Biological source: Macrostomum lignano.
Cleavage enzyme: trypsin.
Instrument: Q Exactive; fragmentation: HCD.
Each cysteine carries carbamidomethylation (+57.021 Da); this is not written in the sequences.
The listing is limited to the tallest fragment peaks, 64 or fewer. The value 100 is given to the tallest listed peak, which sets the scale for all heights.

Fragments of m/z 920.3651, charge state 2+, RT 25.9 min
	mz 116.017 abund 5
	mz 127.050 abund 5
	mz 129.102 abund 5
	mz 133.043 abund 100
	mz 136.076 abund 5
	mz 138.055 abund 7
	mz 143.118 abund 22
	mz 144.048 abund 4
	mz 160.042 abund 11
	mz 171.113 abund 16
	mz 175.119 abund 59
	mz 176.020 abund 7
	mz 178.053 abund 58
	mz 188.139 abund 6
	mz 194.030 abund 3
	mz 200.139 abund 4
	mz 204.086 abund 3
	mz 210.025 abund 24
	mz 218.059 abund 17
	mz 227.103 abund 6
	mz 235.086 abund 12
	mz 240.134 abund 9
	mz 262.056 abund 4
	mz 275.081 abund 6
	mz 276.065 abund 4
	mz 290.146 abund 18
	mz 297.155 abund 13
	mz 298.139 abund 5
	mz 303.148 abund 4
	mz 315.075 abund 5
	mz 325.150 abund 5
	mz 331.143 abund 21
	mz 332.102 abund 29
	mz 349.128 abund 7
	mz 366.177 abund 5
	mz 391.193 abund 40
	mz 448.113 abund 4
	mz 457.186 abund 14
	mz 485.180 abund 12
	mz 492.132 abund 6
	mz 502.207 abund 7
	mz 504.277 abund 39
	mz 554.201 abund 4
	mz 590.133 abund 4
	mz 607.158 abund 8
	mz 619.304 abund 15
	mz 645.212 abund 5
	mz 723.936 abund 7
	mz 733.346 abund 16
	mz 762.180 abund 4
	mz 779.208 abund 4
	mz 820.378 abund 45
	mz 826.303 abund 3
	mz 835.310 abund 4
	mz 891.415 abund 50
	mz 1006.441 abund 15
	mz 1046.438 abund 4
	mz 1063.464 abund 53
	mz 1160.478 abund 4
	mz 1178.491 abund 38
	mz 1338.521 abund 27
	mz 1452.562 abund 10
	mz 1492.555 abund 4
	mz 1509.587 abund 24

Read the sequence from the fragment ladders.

Neutral precursor mass: 1838.716 Da, from m/z 920.3651 at charge 2+.

y series, read from the C-terminus, beginning at water plus a proton (19.018):
y1 175.119: +156.101 = R
y2 290.146: +115.027 = D
y3 391.193: +101.047 = T
y4 504.277: +113.084 = L/I
y5 619.304: +115.027 = D
y6 733.346: +114.042 = N
y7 820.378: +87.032 = S
y8 891.415: +71.037 = A
y9 1006.441: +115.026 = D
y10 1063.464: +57.023 = G
y11 1178.491: +115.027 = D
y12 1338.521: +160.030 = C(+57.02)
y13 1452.562: +114.041 = N
y14 1509.587: +57.025 = G
From the end of the y ladder to the whole peptide (MH+): 330.14 = an unread stretch

Series: b; read from: N-terminus; start: a proton (1.007):
b2 171.113: +170.106 = a mass that would fit A + V, or G + L/I
b3 331.143: +160.030 = C(+57.02)
b5 502.207: +171.064 = a mass that would fit G + N

Reading, N- to C-terminus: [gap 170.106]CGNCDGDASNDLTDR (unresolved stretches are given as masses). L = Leu or Ile.

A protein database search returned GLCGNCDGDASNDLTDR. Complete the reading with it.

170.106: GL, 170.106 by calculation
Whole peptide: calculated 1838.716 Da, measured 1838.716.

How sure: 0.99
Peak assignments: imm C(cam) (133.04), y1 (175.12), y10 (1063.46), y8 (891.42), y7 (820.38), y3 (391.19), y4 (504.28), y11 (1178.49), int(CGN) (332.10), y12 (1338.52), y14 (1509.59), a2 (143.12), b3 (331.14), y2 (290.15), int(CG) (218.06), y6 (733.35), b2 (171.11), y9 (1006.44), y5 (619.30), b5-NH3 (485.18), y13 (1452.56), b5 (502.21), int(NC) (275.08), int(CGNC) (492.13), b6-NH3 (645.21), int(CDGD) (448.11), a3 (303.15), y15²⁺ (835.31), y11-H2O (1160.48), y10-NH3 (1046.44), y14-NH3 (1492.56), int(CD) (276.07), y15-H2O²⁺ (826.30)